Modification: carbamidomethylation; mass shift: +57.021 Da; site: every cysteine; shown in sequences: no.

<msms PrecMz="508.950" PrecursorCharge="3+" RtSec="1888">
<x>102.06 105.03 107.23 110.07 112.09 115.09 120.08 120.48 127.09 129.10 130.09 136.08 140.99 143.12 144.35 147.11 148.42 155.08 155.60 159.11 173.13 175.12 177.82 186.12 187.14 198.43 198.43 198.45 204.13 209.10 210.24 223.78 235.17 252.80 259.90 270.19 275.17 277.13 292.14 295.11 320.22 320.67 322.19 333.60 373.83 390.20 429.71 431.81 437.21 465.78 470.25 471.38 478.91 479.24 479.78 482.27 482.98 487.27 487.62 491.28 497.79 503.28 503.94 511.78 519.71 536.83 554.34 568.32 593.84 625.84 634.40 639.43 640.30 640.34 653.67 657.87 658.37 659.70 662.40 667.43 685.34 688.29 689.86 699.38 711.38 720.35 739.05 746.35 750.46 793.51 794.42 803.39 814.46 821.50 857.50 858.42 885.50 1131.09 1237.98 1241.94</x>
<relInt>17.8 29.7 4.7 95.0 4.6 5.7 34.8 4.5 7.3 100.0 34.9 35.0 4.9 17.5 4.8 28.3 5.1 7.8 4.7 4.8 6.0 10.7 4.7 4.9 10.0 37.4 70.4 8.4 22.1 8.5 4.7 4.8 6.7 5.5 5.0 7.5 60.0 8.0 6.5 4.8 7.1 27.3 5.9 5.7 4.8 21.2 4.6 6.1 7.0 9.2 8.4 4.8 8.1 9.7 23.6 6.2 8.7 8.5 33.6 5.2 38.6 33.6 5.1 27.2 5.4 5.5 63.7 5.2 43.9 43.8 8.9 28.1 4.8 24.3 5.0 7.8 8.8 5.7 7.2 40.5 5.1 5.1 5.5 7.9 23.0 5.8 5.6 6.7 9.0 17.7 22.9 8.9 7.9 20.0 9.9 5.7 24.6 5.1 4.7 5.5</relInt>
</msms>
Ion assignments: y1-H2O+ (129.10); imm. H (110.07); b5+ (554.34); y3+ (275.17); b11++ (625.84); b6+ (667.43); y1-NH3+ (130.09); p-CH4SO+++ (487.62); y5+ (503.28); y1+ (147.11); a6+ (639.43); y6++ (320.67); b9++ (511.78); b8+ (885.50); y6+ (640.34); y7+ (711.38); y8-CH4SO+ (794.42); y2+ (204.13); y4+ (390.20); b8-CH4SO+ (821.50); a8+ (857.50); b7-CH4SO+ (750.46); b7+ (814.46); b2+ (270.19); b2-NH3++ (127.09); internal AHID (437.21); internal AHI (322.19); y8+ (858.42); b13++ (689.86); b10++ (568.32); y2-H2O+ (186.12); y8++ (429.71); imm. R-NH3 (112.09)
Assignment: IRNIGIM(+15.99)AHIDAGK
Probability: 0.99
Explained intensity: 54% | Bonds covered: 10 of 13 | Protein match: Ribosome-releasing factor 2, mitochondrial (GFM2, Q969S9) | Position in protein: 70-83 | Organism: Homo sapiens | Residues the ladder does not order: I1-R2, N3-G5

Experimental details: Taxonomy: Homo sapiens. Sample conditions: strain: HEK293; material: cells; fraction: 06. Digestion of the proteins employed trypsin. The data were collected using HCD fragmentation.